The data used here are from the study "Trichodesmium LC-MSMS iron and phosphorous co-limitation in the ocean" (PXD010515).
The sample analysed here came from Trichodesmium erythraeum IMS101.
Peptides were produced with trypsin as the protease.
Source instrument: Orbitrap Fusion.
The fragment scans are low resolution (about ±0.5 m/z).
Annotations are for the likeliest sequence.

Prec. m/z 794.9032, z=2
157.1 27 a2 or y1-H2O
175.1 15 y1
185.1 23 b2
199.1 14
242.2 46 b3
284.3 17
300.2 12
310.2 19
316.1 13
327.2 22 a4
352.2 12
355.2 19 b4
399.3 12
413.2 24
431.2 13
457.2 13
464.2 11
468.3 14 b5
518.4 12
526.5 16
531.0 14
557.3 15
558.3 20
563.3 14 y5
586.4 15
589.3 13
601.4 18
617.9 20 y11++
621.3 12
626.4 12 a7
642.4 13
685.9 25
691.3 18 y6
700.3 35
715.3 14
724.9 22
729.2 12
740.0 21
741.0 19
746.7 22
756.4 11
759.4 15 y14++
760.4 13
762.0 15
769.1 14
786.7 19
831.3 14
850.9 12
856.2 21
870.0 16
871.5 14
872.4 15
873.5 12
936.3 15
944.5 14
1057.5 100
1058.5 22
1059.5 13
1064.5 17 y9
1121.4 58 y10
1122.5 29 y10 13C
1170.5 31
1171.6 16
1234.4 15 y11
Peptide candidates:
#1 AIGLLGEDEQGM[+15.9949]ALR (near certain)
Mods: oxidation on M12 | Formula: C66H113N19O24S | Calculated monoisotopic mass: 1587.7927 Da | Error: -0.5 ppm | Intensity explained: 30% | Backbone bonds with an ion: 9 of 14 | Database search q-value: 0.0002 | Protein: RfaE bifunctional protein (Tery_3495, Q10YT9) | Species: Trichodesmium erythraeum | Observed mass: 1587.792 Da | Order taken from the database: E7-E9, G11-L14